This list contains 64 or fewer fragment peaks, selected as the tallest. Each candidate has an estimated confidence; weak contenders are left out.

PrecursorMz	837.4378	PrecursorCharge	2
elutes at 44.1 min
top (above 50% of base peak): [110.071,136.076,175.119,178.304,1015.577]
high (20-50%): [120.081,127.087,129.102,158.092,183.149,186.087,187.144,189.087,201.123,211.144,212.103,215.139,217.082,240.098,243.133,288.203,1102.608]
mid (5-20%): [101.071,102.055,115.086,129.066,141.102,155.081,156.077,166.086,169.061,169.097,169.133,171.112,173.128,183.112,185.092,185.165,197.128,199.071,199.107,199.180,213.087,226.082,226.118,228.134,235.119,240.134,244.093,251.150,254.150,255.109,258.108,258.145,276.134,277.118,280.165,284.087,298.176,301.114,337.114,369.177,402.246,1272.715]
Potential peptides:
1) SENAGLSPISTVTELR (80%)
Measured neutral mass: 1672.861 Da
Peak annotations: 102.055 (imm E), 158.092 (y(1)-NH3), 175.119 (y(1)), 189.087 (a(2)), 199.071 (b(2)-H2O), 217.082 (b(2)), 240.134 (int(GLS-H2O)), 258.145 (int(GLS)), 280.165 (int(LSP-H2O)), 288.203 (y(2)), 298.176 (int(LSP)), 1015.577 (y(9)), 1102.608 (y(10)), 1272.715 (y(12))

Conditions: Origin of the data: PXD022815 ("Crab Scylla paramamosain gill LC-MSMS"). The sample derives from Scylla paramamosain. Digestion was done with trypsin. Fragmentation: HCD; instrument: Orbitrap Fusion Lumos.